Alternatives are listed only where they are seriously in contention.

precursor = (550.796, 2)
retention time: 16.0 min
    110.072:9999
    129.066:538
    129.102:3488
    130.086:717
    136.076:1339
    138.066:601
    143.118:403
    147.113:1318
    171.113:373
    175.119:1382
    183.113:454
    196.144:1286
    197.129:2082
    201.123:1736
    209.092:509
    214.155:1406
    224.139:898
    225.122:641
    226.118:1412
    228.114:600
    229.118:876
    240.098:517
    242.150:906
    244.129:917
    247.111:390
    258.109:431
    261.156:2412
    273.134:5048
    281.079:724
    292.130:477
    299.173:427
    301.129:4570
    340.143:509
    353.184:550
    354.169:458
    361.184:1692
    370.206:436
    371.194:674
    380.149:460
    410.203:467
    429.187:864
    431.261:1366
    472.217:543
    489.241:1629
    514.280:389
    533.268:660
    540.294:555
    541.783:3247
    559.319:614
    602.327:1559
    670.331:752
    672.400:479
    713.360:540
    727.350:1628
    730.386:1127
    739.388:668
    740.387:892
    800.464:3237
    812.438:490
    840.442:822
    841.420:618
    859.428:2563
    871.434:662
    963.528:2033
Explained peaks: 147.113 is y1; 261.156 is y2; 431.261 is y4; 559.319 is y5; 672.400 is y6; 800.464 is y8; 963.528 is y9; 301.129 is b2; 429.187 is b4; 670.331 is b6; 727.350 is b7; 840.442 is b8; 129.102 is y1-H2O; 130.086 is y1-NH3; 244.129 is y2-NH3; 340.143 is b3-H2O; 273.134 is a2; 812.438 is a8; 541.783 is precursor-H2O²⁺; 129.066 is internal GA; 143.118 is internal GL-CO; 171.113 is internal GL; 214.155 is internal LQ-CO; 242.150 is internal LQ; 292.130 is internal YGA; 299.173 is internal LQG; 370.206 is internal GALQ; 110.072 is H immonium; 136.076 is Y immonium
Suggested sequence: HYGALQGLNK
Confidence in the match: 99%
Modifications: none; Explained intensity: 62%; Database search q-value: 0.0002; Order not fixed by the main ion series: G3-A4

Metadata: Enzyme used for proteolysis: trypsin. The mass spectrometer used was Q Exactive, with HCD as the fragmentation method.